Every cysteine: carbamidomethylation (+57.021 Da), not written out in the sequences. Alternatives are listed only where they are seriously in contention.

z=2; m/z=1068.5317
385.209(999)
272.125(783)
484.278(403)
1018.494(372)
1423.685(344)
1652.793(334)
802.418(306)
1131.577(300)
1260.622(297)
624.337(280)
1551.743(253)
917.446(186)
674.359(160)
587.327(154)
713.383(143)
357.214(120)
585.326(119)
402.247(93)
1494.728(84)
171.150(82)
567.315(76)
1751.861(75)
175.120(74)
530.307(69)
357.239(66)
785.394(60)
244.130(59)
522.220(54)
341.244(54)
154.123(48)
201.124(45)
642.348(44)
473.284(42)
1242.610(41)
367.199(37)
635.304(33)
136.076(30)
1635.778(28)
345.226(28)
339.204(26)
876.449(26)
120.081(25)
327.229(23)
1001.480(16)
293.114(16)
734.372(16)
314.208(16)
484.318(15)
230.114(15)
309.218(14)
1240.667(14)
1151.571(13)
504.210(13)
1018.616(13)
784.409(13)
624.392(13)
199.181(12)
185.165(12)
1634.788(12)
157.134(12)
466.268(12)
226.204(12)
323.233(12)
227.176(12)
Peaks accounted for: 175.120: y1, 345.226: y3, 402.247: y4, 473.284: y5, 530.307: y6, 587.327: y7, 674.359: y8, 802.418: y9, 917.446: y10, 1018.494: y11, 1131.577: y12, 1260.622: y13, 1423.685: y14, 1494.728: y15, 1551.743: y16, 1652.793: y17, 1751.861: y18, 272.125: b2, 385.209: b3, 484.278: b4, 585.326: b5, 642.348: b6, 713.383: b7, 876.449: b8, 784.409: y9-H2O, 785.394: y9-NH3, 1242.610: y13-H2O, 1634.788: y17-H2O, 1635.778: y17-NH3, 367.199: b3-H2O, 466.268: b4-H2O, 567.315: b5-H2O, 624.337: b6-H2O, 244.130: a2, 357.214: a3, 199.181: int LL-CO, 201.124: int VT, 227.176: int LL, 230.114: int TGA, 293.114: int YE, 314.208: int LVT, 136.076: imm. Y
First choice: (+43.01)-DLLVTGAYEITDQSGGAGGLR
How sure: probable, 90%
PTMs: carbamylation on the N-terminus; Molecular formula: C90H146N26O34; Precursor error: -0.3 ppm; Share of listed intensity explained: 92%; Residues the ladder does not order: D1-L2, G19-L20

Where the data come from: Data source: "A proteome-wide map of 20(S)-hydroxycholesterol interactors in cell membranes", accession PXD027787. Source organism: Mus musculus. Digestion enzyme: trypsin. Fragmentation | HCD.